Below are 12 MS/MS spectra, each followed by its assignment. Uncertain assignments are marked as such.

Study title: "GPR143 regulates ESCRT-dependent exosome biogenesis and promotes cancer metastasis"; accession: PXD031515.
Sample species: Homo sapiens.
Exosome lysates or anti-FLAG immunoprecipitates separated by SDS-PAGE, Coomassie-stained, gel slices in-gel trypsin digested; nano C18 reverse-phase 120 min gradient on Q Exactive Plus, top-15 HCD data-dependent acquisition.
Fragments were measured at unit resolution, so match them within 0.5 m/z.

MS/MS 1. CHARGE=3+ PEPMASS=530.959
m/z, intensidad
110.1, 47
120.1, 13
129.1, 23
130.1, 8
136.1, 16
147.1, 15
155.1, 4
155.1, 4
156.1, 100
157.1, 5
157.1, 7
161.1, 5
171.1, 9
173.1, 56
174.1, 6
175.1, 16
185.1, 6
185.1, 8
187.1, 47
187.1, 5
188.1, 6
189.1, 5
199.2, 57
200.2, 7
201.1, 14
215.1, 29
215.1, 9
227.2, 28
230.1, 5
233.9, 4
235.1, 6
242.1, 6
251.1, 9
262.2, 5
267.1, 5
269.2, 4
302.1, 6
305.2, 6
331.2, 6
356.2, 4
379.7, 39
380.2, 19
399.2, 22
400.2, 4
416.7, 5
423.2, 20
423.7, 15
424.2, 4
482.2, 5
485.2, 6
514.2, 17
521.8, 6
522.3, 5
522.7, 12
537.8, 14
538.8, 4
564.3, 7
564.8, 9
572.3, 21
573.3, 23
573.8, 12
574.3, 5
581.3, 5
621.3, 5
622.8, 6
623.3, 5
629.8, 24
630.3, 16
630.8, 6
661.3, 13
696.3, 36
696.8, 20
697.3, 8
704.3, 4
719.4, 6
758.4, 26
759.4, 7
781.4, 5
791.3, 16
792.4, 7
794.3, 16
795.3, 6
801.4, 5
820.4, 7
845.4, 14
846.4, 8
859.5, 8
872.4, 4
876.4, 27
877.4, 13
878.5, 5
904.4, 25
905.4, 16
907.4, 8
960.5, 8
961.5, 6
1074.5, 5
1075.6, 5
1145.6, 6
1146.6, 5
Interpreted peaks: y1 +K 147.1, y2++ +A 110.1, y3 +L 331.2, y8 845.4, y8++ 423.2, y12++ 661.3, b1 +[Acetyl]-L 156.1, b2 +L 269.2, b3++ +K 199.2, b9 1074.5, b9++ 537.8, b11++ +GQ 630.3, y1-H2O 129.1, y2-NH3 201.1, b2-H2O 251.1, b3-NH3 380.2, y8 isotope 846.4
Top hit: [Acetyl]-LLKSM[Oxidation]NELSGQLAK via the M+1 peak (very strong, 99%)
Theoretical neutral mass: 1588.8494 Da | Matched intensity: 29%

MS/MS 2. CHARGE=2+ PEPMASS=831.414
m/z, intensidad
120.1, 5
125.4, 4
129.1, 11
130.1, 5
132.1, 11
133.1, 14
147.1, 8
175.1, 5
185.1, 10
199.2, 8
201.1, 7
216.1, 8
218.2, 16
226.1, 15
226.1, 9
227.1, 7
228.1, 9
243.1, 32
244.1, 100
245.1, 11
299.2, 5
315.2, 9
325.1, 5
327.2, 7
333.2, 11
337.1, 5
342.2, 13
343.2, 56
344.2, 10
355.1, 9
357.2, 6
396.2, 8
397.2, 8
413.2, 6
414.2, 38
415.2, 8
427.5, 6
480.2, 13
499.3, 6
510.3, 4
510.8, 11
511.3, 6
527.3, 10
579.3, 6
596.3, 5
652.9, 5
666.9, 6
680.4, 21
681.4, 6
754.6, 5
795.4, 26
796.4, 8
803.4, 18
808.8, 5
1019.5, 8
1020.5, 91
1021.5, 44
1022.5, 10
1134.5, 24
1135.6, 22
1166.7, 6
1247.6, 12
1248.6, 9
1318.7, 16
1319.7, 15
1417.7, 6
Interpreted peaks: y1 +K 147.1, y2 +P 244.1, y4 +LG 414.2, y5 +L 527.3, b3 +[Acetyl]-AKT 343.2, b9 1020.5, b9++ 510.8, y1-H2O 129.1, y2-H2O 226.1, y4-H2O 396.2, y11-H2O 1134.5, b3-H2O 325.1, b14-H3PO4 1417.7, a3 315.2, a5 579.3, y4-NH3 or b7++ 397.2, y4 isotope 415.2, b9 isotope 1021.5
Top hit: [Acetyl]-AKTS[Phospho]PEGARDLLGPK (very strong, 98%)
Theoretical neutral mass: 1660.8186 Da | Matched intensity: 49%

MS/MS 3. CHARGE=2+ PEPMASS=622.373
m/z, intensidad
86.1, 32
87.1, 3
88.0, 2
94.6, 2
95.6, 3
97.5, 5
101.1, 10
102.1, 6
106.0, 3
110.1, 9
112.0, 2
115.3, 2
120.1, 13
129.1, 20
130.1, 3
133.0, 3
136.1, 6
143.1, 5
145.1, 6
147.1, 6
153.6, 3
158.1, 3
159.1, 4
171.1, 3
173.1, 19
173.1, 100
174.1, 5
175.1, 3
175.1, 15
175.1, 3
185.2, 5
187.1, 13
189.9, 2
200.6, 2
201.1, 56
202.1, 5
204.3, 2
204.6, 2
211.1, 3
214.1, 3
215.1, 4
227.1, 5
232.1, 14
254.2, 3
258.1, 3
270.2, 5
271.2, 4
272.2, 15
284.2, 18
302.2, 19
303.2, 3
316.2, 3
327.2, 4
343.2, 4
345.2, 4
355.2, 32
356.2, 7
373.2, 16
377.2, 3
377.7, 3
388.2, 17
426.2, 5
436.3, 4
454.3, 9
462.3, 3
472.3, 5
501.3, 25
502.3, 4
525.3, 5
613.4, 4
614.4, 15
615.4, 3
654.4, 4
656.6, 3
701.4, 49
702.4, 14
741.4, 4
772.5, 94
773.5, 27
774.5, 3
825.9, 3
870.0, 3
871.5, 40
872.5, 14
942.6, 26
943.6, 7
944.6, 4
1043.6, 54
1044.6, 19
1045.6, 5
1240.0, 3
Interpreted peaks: y1 +K 147.1, y7 871.5, y8 +A 942.6, y9 +T 1043.6, b2 +[Acetyl]-SA 201.1, b3 +T 302.2, b4 +A 373.2, b5 +Q 501.3, b6 +L 614.4, y1-H2O 129.1, y2-NH3 258.1, b3-H2O 284.2, b4-H2O 355.2, a2 173.1, a4 345.2, Imm-L/I 86.1, b6 isotope 615.4, y7 isotope 872.5, y8 isotope 943.6, y9 isotope 1044.6
Top hit: [Acetyl]-SATAQLKQVKK (moderate, 75%)

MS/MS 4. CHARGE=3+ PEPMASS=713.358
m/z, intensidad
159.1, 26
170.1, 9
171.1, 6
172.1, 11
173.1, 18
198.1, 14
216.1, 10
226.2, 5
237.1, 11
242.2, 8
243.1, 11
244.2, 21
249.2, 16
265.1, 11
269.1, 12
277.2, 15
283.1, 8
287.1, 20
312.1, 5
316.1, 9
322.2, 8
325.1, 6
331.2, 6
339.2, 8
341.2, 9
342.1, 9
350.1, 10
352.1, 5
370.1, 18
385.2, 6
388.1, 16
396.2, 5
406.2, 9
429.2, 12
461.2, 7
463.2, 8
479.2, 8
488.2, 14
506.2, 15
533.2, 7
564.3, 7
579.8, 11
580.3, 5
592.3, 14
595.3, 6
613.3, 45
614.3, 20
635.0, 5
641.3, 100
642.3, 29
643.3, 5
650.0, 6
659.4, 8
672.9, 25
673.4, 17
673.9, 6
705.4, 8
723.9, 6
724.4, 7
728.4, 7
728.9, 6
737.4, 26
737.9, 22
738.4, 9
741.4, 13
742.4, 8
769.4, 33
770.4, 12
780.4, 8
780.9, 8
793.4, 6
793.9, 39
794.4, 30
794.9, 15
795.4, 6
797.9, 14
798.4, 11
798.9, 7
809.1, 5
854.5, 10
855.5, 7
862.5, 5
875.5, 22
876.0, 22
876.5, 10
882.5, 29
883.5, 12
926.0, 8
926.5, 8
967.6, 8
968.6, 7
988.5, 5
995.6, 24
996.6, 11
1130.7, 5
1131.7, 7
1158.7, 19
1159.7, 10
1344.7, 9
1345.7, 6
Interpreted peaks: y3++ +M[Oxidation]Y[Phospho]R 283.1, b2 +[Acetyl]-IS 243.1, b9++ 463.2, b12++ +SFW 673.4, b7-H2O 737.4, Imm-W 159.1
Top hit: [Acetyl]-ISKLLGTLGSFWVQM[Oxidation]Y[Phospho]R via the M+1 peak (weak, 50%); alternatively [Acetyl]-ISKLLGTLGS[Phospho]FWVQM[Oxidation]YR via the M+1 peak (very weak, 10%)

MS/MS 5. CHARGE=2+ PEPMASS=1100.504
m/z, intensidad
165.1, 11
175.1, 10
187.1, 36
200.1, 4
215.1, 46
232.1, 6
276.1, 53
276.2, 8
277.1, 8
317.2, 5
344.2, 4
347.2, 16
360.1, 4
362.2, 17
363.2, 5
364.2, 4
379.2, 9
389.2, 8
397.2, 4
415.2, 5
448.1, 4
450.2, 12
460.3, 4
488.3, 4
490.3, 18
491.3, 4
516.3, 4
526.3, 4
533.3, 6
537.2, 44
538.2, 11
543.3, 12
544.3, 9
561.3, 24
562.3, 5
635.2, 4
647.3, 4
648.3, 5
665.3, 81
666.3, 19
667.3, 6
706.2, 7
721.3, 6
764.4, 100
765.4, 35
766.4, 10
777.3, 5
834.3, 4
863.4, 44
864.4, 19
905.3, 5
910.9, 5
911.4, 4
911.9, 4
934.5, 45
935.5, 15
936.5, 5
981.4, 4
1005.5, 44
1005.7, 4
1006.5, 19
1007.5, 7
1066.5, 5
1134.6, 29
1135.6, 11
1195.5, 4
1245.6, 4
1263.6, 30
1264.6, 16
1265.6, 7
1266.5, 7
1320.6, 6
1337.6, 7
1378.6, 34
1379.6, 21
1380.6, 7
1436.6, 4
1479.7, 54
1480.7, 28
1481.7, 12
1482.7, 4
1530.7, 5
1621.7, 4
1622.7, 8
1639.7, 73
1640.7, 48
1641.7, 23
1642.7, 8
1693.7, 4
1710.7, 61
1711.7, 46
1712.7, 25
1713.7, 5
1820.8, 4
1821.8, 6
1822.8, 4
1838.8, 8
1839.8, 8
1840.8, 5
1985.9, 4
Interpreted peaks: nothing assigned
Top hit: none found

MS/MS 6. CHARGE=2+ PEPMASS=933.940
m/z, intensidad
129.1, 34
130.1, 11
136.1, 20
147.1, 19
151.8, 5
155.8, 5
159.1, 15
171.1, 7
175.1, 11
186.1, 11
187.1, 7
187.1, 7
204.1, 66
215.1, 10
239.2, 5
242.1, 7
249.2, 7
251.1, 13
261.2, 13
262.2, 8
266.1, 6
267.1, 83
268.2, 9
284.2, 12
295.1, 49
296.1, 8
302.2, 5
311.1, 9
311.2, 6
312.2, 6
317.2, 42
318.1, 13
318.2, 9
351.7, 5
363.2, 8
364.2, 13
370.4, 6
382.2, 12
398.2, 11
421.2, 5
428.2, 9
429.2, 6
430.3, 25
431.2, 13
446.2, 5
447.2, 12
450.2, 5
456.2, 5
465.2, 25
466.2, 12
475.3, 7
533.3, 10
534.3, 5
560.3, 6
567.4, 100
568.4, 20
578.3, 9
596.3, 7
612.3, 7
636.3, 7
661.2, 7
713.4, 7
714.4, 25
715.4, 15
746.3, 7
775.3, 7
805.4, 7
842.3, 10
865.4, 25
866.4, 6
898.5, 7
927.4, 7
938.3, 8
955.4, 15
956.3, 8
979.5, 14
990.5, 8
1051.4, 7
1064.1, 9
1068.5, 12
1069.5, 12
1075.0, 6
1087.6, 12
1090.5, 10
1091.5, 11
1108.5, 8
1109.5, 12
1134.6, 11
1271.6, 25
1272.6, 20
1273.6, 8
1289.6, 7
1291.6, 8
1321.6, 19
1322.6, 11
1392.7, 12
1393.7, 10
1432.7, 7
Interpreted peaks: nothing assigned
Top hit: unassigned

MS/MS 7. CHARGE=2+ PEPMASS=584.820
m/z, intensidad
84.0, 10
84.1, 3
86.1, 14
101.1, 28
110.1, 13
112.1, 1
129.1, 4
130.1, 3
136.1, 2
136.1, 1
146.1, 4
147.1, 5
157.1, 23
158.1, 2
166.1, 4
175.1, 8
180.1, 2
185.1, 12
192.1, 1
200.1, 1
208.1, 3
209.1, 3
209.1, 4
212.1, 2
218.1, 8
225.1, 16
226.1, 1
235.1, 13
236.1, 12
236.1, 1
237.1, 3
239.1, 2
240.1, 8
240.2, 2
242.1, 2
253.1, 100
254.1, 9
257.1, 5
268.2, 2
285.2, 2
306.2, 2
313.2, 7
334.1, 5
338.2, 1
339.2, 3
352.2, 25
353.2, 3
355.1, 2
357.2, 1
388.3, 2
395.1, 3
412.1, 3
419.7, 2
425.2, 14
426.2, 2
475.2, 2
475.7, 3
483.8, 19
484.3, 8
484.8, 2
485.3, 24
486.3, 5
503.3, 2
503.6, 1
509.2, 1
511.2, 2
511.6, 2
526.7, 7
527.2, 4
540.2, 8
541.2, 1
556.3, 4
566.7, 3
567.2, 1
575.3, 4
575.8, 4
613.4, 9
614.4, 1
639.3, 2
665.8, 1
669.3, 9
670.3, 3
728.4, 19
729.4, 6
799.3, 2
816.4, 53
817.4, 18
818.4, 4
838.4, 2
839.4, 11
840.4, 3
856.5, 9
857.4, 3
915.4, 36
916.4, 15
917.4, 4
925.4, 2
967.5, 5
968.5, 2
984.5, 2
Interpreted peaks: y1 +R 175.1, y5 613.4, y7 +FG 817.4, y8 +V 916.4, b2 +[Acetyl]-PL 253.1, b3 +V 352.2, b5 +FG 556.3, b8 +AMV 857.4, y1-H2O 157.1, b2-H2O 235.1, b3-H2O 334.1, b8-H2O 839.4, a2 225.1, p-H2O++ 575.8, Imm-L/I 86.1, Imm-H 110.1, b3 isotope 353.2, y5 isotope 614.4, y7 isotope 818.4, b8-H2O isotope 840.4, y8 isotope 917.4
Top hit: [Acetyl]-PLVFGAMVHR (strong, 95%)
Theoretical neutral mass: 1167.6223 Da | Matched intensity: 40%

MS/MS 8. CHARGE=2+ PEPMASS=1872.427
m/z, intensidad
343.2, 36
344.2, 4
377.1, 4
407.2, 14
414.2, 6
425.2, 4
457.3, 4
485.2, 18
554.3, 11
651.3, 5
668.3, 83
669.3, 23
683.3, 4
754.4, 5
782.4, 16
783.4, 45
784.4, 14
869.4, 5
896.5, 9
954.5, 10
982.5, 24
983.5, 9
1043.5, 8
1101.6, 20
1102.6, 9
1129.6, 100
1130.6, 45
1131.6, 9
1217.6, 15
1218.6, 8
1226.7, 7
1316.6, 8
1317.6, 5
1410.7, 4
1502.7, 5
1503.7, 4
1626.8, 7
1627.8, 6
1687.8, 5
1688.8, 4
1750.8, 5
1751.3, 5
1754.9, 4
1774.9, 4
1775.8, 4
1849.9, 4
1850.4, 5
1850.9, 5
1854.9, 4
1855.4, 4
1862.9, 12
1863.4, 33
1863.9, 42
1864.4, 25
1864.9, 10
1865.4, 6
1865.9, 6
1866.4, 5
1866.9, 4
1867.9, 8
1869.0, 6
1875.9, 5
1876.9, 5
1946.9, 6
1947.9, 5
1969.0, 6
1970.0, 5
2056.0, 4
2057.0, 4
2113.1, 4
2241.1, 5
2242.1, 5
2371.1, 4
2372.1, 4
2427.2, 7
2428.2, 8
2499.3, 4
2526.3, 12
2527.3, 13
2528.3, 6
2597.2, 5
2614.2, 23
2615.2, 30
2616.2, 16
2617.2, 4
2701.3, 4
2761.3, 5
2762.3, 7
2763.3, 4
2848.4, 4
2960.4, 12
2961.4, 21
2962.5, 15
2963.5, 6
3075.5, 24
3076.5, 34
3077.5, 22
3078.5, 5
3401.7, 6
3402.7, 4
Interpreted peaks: nothing assigned
Top hit: no reliable match

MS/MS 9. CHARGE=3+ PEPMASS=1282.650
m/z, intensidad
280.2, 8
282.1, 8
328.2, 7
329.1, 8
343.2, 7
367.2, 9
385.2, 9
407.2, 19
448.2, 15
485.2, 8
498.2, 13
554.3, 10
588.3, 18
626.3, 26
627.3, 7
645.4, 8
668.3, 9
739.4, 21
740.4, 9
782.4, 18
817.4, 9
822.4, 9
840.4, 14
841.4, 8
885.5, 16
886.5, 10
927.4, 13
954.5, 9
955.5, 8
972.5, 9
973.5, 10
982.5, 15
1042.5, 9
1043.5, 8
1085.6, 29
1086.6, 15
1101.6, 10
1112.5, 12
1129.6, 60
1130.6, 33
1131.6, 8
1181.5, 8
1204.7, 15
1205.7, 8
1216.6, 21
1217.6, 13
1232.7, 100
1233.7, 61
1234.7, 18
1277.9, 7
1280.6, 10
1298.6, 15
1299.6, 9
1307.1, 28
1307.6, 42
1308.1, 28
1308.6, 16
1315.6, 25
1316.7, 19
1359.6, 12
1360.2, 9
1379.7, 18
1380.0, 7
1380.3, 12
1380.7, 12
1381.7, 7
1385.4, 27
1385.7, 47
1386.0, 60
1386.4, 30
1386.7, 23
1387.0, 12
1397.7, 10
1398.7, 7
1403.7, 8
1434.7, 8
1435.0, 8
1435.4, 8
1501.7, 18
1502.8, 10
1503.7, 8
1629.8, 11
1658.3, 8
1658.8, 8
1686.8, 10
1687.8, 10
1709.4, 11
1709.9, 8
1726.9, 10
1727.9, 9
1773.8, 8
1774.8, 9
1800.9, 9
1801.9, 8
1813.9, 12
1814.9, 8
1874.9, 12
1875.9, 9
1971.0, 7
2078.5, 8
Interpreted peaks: nothing assigned
Top hit: unassigned

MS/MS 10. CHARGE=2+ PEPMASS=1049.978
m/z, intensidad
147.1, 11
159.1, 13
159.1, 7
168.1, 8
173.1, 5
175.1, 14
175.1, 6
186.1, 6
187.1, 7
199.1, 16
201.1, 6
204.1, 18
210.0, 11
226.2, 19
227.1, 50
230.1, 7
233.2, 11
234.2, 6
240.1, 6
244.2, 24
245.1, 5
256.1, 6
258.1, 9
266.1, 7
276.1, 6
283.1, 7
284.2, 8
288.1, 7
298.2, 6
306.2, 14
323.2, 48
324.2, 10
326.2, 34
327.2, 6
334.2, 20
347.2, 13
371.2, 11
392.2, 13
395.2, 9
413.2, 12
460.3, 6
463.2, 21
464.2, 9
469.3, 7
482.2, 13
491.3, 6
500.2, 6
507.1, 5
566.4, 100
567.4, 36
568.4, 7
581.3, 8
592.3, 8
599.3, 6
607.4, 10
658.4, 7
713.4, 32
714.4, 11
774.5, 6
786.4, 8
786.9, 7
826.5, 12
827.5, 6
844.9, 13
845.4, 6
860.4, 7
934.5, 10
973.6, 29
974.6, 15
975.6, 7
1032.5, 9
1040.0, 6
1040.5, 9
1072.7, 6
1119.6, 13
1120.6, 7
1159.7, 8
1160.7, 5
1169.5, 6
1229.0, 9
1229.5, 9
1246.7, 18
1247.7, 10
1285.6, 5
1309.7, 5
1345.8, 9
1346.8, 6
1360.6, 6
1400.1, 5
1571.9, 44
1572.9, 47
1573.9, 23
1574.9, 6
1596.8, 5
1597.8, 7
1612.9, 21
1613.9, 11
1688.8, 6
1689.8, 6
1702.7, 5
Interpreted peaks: nothing assigned
Top hit: no confident match

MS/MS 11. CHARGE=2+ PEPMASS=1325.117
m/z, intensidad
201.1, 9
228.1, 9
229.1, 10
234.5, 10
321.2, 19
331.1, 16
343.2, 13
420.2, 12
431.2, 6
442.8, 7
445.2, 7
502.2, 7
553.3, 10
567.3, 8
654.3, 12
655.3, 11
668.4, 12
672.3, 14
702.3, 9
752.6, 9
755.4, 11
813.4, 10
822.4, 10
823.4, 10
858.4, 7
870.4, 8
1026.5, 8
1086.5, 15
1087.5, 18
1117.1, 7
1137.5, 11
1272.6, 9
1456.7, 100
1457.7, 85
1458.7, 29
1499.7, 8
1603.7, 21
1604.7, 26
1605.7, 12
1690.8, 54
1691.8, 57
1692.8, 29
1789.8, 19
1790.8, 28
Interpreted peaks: nothing assigned
Top hit: unassigned

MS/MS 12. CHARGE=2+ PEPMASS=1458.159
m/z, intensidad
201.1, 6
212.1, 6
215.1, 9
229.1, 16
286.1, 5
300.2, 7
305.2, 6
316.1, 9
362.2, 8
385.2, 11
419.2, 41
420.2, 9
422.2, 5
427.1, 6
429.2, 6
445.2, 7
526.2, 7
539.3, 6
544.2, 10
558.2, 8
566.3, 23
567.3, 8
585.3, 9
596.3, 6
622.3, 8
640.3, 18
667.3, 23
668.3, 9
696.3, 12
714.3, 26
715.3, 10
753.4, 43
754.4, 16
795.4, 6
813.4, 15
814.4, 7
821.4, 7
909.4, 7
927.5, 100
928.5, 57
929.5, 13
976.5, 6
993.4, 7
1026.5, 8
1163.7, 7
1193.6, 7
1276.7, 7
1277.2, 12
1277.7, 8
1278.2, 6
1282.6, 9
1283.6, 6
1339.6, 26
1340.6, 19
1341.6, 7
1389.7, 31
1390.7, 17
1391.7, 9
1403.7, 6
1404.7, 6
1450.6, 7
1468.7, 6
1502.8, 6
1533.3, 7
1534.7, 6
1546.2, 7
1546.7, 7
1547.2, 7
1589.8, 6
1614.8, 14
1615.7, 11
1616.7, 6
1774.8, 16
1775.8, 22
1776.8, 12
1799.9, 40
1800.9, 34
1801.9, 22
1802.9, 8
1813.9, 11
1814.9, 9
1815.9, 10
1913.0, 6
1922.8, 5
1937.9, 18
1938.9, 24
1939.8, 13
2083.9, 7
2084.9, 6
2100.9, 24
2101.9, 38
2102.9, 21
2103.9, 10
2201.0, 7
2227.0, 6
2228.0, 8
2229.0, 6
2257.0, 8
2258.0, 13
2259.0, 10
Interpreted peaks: nothing assigned
Top hit: unidentified